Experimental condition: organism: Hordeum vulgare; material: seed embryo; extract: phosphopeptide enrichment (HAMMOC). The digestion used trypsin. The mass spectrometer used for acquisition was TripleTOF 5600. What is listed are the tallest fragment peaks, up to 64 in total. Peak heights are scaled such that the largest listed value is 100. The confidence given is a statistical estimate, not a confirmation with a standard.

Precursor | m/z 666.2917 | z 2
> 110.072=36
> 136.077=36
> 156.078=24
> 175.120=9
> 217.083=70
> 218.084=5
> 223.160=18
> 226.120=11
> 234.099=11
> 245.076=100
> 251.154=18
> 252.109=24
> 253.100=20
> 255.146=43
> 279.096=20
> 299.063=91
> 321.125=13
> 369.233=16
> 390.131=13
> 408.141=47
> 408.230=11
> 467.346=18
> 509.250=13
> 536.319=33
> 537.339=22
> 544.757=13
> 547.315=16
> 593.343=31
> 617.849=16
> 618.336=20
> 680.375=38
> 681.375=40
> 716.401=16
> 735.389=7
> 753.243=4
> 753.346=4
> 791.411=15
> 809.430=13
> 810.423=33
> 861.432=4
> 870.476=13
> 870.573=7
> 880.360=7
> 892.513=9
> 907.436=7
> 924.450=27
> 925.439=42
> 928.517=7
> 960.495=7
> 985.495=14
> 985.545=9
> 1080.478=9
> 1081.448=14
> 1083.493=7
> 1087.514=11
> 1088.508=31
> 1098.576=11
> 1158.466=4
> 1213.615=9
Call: DEYDESGPAIVH
Confidence: firm
Lower-ranked matches: none
Elemental formula: C57H82N14O23
Precursor mass error: +0.8 ppm
Matched intensity: 46%
Cleavages seen: 8 of 11
Precursor neutral mass: 1330.569 Da
Termini: one end was not made by the enzyme
Explained peaks: 110.072 -> Imm-H, 136.077 -> Imm-Y, 156.078 -> y1, 217.083 -> a2, 218.084 -> a2 isotope, 226.120 -> GPA internal, 245.076 -> b2, 255.146 -> y2, 279.096 -> YD internal, 390.131 -> b3-H2O, 408.141 -> b3, 536.319 -> y5, 593.343 -> y6, 680.375 -> y7, 791.411 -> y8-H2O, 809.430 -> y8, 924.450 -> y9, 1087.514 -> y10